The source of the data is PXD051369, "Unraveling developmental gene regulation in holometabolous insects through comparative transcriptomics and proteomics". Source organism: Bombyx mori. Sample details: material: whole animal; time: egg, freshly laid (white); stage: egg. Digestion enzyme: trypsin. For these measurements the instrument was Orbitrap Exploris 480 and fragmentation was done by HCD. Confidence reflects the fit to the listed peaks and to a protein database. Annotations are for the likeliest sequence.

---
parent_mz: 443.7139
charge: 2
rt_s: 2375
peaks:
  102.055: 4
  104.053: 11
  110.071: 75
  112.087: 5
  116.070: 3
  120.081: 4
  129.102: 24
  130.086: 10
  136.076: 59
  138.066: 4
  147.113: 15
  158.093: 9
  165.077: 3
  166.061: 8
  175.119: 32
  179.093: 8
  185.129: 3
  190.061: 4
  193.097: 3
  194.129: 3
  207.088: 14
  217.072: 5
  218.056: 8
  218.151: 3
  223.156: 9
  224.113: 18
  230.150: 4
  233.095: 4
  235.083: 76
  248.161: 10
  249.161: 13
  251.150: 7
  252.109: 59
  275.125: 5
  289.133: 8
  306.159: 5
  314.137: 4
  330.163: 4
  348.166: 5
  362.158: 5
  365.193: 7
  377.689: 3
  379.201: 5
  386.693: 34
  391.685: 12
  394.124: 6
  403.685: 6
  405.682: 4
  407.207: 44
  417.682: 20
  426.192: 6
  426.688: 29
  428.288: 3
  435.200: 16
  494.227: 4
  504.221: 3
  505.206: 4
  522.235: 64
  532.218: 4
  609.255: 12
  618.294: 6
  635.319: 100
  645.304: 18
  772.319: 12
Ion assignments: 175.119 y1 +R | 306.159 y2 +M | 407.207 y3 +T | 522.235 y4 +D | 635.319 y5 +L | 386.693 y6²⁺ +H | 252.109 b2 +NH | 365.193 b3 +L | 158.093 y1-NH3 | 289.133 y2-NH3 | 504.221 y4-H2O | 505.206 y4-NH3 | 618.294 y5-NH3 | 377.689 y6-H2O²⁺ | 235.083 b2-NH3 | 348.166 b3-NH3 | 224.113 a2 | 435.200 prec-NH3²⁺ | 223.156 internal HL-CO | 233.095 internal TM | 251.150 internal HL | 104.053 imm(M) | 110.071 imm(H) | 112.087 imm(R-NH3)
Assignment: NHLDTMR
Estimated confidence: firm
Modified residues: none
Calculated mass: 885.4127 Da
Error: +0.6 ppm
Matched intensity: 62%
Cleavages seen: 6 of 6
Measured neutral mass: 885.413 Da
Specificity: one end was not made by the enzyme
Residues the ladder does not order: none